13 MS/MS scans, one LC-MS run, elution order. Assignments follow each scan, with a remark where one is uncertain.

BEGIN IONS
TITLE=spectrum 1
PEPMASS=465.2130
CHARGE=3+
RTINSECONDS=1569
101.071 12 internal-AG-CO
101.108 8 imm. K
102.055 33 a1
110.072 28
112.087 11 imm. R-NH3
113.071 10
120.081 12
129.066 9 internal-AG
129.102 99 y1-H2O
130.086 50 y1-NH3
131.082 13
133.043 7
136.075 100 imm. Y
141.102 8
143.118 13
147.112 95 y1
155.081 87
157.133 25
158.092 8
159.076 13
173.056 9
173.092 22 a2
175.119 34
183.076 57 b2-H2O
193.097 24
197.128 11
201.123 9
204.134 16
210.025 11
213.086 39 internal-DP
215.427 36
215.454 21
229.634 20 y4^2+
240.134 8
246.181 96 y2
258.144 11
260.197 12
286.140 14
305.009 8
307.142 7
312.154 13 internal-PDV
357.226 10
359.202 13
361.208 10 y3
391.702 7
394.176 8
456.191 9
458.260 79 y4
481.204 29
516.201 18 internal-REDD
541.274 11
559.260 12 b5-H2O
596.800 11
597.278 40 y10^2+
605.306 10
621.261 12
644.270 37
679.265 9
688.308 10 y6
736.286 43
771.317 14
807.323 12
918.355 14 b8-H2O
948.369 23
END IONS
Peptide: EAGYREDDPDVK (95%)

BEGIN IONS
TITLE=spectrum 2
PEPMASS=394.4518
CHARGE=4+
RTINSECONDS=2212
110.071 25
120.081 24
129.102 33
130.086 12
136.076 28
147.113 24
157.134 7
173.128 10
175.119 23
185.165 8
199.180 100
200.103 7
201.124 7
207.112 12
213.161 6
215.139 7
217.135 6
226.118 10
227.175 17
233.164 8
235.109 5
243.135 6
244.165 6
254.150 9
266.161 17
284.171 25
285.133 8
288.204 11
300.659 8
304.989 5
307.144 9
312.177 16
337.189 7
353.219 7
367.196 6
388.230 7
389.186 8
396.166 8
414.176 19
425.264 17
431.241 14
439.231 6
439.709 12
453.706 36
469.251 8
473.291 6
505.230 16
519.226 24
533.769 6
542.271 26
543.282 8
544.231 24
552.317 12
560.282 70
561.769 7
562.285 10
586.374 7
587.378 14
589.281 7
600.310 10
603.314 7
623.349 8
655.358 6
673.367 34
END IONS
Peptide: no reliable match

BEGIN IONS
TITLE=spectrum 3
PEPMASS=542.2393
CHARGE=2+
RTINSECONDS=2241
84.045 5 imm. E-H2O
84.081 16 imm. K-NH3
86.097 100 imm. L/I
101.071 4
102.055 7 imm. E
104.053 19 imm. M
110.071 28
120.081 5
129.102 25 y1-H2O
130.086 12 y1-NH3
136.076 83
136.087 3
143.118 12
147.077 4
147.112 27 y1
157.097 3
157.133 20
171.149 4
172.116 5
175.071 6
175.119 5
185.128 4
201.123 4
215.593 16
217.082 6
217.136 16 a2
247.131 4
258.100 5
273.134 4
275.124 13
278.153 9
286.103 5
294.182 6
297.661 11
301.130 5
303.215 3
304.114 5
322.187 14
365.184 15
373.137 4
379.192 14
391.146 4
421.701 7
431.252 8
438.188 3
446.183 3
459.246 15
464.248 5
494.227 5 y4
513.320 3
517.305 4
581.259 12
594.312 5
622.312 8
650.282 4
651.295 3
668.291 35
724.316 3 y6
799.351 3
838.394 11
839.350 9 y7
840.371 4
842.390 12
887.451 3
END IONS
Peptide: MLDETSMEK (65%)

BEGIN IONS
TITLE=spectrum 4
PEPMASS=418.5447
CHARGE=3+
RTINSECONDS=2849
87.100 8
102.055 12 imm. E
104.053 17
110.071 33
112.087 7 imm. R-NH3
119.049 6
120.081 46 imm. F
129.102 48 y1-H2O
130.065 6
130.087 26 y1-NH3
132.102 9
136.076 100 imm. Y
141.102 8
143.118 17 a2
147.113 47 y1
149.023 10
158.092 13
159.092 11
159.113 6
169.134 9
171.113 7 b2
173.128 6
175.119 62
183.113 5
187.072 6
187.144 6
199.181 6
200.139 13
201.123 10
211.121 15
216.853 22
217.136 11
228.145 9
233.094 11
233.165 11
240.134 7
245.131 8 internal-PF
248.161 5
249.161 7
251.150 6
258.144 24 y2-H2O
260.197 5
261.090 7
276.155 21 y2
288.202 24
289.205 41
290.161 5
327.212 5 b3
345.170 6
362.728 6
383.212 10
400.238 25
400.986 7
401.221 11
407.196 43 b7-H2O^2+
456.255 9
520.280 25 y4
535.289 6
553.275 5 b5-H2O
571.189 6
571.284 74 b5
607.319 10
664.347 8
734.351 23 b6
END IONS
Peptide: GLRDEYPFEK (90%)

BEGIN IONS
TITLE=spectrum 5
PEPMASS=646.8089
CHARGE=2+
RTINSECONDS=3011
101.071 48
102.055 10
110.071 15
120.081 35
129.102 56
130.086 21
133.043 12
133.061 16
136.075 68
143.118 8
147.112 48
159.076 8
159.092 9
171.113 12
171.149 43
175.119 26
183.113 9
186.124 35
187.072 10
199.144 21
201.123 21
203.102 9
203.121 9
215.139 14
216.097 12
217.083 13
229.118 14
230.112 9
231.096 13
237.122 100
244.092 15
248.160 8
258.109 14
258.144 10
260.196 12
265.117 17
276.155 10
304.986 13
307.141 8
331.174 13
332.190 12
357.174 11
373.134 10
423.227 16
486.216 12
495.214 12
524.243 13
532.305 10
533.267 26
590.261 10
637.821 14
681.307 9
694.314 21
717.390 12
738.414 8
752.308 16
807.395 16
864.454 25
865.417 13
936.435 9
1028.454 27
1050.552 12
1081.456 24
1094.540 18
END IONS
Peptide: unidentified

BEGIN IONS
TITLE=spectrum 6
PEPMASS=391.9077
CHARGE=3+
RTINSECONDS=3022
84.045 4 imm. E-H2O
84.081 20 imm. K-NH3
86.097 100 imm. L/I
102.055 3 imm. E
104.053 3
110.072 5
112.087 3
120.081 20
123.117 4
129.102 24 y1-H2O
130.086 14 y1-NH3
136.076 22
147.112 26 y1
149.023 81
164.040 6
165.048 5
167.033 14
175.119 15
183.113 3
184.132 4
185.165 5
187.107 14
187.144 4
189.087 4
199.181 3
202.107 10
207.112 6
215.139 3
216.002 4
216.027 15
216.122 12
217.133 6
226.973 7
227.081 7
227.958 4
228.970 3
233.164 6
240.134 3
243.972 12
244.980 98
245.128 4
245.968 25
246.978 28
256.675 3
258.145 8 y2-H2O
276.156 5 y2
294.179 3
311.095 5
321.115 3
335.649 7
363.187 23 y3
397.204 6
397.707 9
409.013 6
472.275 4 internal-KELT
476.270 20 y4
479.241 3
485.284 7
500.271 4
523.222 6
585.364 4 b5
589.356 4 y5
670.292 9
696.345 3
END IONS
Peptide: IKELTIISEK (85%)

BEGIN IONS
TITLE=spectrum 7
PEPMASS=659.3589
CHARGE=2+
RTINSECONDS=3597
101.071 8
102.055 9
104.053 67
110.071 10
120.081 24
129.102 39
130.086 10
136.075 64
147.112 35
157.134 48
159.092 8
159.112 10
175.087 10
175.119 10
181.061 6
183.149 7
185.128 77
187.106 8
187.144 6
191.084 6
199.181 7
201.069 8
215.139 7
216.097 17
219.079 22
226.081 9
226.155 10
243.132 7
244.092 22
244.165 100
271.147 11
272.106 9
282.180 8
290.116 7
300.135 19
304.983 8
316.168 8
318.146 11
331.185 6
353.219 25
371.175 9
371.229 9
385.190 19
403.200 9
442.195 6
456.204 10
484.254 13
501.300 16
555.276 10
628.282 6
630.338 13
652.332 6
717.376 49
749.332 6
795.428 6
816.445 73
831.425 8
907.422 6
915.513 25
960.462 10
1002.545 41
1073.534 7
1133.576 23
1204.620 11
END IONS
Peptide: no reliable match

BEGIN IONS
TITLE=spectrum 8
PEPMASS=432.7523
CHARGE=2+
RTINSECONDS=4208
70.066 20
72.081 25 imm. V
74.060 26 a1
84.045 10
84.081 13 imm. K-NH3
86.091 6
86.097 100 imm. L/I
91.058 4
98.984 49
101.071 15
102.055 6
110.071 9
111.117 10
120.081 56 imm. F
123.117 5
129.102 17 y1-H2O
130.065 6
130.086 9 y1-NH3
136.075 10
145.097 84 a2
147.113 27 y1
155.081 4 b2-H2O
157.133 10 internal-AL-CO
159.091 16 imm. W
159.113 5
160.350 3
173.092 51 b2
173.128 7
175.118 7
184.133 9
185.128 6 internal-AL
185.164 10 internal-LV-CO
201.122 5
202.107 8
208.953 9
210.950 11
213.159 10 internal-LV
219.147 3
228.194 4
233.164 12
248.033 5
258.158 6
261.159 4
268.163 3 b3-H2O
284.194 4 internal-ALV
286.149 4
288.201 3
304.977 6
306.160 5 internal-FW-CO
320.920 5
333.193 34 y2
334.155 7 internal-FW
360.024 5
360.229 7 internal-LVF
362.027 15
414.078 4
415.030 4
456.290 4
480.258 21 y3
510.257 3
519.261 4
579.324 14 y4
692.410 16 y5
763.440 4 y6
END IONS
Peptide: TALVFWK (98%)

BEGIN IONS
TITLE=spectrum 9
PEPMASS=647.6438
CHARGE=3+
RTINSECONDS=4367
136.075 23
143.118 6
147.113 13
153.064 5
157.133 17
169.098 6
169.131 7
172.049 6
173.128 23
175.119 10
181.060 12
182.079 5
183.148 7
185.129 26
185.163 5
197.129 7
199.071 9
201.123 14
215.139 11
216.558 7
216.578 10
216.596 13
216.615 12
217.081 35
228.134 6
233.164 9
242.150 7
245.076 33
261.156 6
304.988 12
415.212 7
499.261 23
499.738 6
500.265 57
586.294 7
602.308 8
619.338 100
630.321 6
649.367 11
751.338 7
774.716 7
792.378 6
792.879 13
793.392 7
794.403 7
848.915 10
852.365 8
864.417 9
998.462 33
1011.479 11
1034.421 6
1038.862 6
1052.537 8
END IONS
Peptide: unidentified

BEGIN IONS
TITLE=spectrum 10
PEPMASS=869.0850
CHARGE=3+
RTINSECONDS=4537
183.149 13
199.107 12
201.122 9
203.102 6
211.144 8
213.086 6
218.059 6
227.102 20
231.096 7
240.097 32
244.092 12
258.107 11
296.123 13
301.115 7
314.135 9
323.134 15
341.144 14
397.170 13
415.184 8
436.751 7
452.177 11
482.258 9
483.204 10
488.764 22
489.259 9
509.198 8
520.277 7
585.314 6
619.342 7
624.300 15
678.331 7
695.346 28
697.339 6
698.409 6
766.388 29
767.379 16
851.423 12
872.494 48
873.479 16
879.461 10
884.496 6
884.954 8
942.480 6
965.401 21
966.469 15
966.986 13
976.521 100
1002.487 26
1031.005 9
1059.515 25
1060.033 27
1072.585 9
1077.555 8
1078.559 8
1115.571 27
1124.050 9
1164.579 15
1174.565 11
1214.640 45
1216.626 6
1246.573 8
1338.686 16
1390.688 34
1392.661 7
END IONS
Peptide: no reliable match

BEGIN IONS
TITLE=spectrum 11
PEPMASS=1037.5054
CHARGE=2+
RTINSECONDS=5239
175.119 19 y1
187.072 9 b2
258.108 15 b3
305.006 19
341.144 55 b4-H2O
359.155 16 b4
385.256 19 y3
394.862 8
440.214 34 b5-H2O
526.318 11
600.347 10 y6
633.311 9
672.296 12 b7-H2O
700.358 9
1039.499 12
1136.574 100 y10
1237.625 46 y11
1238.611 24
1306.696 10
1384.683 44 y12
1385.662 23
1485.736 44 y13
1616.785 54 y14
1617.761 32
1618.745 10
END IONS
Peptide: DAATVMTFTPYFEGSAPLR (99%)

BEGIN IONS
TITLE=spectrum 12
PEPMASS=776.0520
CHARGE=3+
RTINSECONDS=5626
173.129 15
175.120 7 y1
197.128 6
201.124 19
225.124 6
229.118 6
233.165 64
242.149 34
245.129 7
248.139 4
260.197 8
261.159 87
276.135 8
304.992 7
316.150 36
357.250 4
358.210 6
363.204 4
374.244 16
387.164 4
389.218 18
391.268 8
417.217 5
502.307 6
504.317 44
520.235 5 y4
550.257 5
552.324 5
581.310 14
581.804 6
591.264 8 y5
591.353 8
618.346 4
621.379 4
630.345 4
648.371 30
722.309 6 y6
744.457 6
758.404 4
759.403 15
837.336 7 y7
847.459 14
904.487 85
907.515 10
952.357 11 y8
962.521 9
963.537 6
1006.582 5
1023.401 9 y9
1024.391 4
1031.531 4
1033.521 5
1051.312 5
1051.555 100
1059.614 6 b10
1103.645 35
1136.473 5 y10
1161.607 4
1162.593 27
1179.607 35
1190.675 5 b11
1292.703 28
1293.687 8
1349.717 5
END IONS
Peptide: LGIPDSHIILMLADDMAC[Carbamidomethyl]NAR (90%)

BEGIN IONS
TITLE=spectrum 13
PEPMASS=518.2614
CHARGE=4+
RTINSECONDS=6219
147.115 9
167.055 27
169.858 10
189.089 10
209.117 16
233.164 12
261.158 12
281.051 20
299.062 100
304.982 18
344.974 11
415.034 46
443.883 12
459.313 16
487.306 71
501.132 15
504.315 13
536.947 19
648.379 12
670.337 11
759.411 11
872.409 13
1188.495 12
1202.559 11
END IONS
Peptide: unassigned

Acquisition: Enzyme: trypsin. Fragmentation: HCD; instrument: Q Exactive HF-X.